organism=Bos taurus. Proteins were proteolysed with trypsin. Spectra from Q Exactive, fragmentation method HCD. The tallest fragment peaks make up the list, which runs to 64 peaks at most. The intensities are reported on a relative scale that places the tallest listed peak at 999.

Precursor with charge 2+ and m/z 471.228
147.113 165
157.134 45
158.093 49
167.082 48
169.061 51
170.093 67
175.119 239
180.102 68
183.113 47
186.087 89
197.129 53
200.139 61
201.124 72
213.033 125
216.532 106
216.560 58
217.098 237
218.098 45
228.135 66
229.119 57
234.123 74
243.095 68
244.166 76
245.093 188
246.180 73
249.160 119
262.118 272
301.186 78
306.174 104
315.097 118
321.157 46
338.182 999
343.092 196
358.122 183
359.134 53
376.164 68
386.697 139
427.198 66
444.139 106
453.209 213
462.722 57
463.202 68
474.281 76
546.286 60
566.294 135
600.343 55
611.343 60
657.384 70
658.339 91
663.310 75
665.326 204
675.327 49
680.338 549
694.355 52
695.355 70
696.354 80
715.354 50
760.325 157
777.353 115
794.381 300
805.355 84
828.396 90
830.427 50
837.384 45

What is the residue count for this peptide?
A total of 7 residues.

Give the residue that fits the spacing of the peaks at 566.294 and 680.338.
The residue mass of asparagine (N) is 114.043, which matches the gap of 114.044.

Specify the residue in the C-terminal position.
Arginine, R.

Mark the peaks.
175.12 y1, 338.18 y2, 453.21 y3, 566.29 y4, 680.34 y5, 794.38 y6, 262.12 b2, 376.16 b3, 158.09 y1-NH3, 321.16 y2-NH3, 663.31 y5-NH3, 777.35 y6-NH3, 245.09 b2-NH3, 359.13 b3-NH3, 234.12 a2, 200.14 internal NL-CO, 201.12 internal LD-CO, 228.14 internal NL, 229.12 internal LD

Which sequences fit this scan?
FNNLDYR
Certainty: 99%

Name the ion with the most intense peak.
m/z 338.182 corresponds to y2, i.e. the last 2 residues (YR), charge 1+.

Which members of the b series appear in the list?
b2 and b3.